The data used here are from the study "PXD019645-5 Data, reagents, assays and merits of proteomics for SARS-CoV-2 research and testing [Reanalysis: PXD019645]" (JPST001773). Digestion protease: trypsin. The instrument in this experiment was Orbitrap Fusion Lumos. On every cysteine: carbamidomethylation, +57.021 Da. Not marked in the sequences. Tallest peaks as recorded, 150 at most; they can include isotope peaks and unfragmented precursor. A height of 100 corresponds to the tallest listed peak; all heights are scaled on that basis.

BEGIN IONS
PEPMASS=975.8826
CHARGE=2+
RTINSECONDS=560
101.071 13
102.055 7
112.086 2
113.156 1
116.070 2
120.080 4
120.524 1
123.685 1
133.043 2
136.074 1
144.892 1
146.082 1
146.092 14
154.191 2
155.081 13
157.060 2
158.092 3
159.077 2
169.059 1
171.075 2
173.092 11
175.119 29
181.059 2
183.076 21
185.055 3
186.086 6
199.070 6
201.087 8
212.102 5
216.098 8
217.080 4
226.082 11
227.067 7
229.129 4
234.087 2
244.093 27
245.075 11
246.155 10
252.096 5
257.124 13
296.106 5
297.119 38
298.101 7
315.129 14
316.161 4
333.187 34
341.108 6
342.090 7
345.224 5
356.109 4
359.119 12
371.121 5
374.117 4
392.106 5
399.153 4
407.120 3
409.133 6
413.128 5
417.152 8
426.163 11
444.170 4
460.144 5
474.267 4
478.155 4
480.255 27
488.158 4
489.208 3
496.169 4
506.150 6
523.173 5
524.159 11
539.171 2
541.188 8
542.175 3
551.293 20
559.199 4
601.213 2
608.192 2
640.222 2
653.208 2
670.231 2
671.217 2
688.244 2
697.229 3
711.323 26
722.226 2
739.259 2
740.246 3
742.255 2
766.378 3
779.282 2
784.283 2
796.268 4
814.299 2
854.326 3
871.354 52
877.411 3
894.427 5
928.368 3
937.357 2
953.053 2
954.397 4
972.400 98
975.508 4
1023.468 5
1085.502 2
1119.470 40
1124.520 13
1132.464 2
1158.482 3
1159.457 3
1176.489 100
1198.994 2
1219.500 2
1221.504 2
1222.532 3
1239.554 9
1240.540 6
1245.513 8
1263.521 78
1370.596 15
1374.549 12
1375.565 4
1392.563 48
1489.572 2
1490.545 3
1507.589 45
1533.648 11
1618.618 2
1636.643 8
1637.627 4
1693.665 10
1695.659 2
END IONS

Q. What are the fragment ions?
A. 102.06 = a1 | 112.09 = imm. R-NH3 | 120.08 = imm. F | 133.04 = imm. C(cam) | 158.09 = y1-NH3 | 159.08 = int SA | 173.09 = a2 | 175.12 = y1 | 183.08 = b2-H2O | 186.09 = int AN | 199.07 = int ES-H2O | 201.09 = b2 | 216.10 = int NE-CO | 217.08 = int ES | 226.08 = int NE-H2O | 227.07 = int ED-H2O | 229.13 = y2-NH3 | 244.09 = int NE | 245.08 = int ED | 246.16 = y2 | 297.12 = b3-H2O | 298.10 = b3-NH3 | 315.13 = b3 | 316.16 = y3-NH3 | 333.19 = y3 | 341.11 = int NED-H2O | 356.11 = int EDE-H2O | 359.12 = int NED | 374.12 = int EDE | 392.11 = int CCA | 426.16 = b4-H2O | 444.17 = b4 | 480.26 = y4 | 488.16 = int NEDE | 539.17 = int CCAF | 541.19 = b5-H2O | 542.18 = b5-NH3 | 551.29 = y5 | 559.20 = b5 | 670.23 = b6-H2O | 671.22 = b6-NH3 | 688.24 = b6 | 711.32 = y6 | 854.33 = y7-NH3 | 871.35 = y7 | 954.40 = y8-H2O | 972.40 = y8 | 1119.47 = y9 | 1158.48 = y10-H2O | 1159.46 = y10-NH3 | 1176.49 = y10 | 1245.51 = y11-H2O | 1263.52 = y11 | 1374.55 = y12-H2O | 1392.56 = y12 | 1489.57 = y13-H2O | 1507.59 = y13 | 1618.62 = y14-H2O | 1636.64 = y14

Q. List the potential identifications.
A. EANEDESGFTCCAFSAR
Posterior probability: 99%

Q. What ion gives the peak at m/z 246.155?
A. It is y2 at m/z 246.155: the last 2 residues (AR), charge 1+.

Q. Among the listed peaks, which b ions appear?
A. b2, b3, b4, b5 and b6.

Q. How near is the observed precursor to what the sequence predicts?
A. Calculated m/z 975.8833 implies an error of -0.7 ppm.